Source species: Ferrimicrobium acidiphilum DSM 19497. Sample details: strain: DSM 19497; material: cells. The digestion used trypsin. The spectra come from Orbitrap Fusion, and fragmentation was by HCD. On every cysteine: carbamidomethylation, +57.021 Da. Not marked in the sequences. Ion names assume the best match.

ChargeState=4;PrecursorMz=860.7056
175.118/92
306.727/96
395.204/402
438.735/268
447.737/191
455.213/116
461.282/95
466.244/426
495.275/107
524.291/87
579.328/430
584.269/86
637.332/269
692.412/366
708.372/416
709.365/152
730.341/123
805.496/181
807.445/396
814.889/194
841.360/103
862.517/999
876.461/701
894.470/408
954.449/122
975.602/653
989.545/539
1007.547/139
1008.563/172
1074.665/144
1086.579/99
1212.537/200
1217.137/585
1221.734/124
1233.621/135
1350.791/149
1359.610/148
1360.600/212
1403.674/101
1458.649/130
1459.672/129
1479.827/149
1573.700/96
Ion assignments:
175.12 → y1
395.20 → y3
466.24 → y4
579.33 → y5
692.41 → y6
805.50 → y7
862.52 → y8
975.60 → y9
1074.67 → y10
1221.73 → y11
1350.79 → y12
1479.83 → y13
1217.14 → y21 2+
637.33 → b6
708.37 → b7
807.45 → b8
894.47 → b9
447.74 → b9 2+
1007.55 → b10
876.46 → b9-H2O
438.74 → b9-H2O 2+
989.55 → b10-H2O
495.28 → b10-H2O 2+
455.21 → int PELD
Interpretation: AHLSEVAVSLPELDEEQLEEFVIGLLLAGYR
Reliability: 99%
Next best: none in contention
Error: +0.3 ppm | Intensity explained: 77% | Bond coverage: 17 of 30 | Protein: Probable cytosol aminopeptidase (pepA, A0A0D8FY16) | Taxon: Ferrimicrobium acidiphilum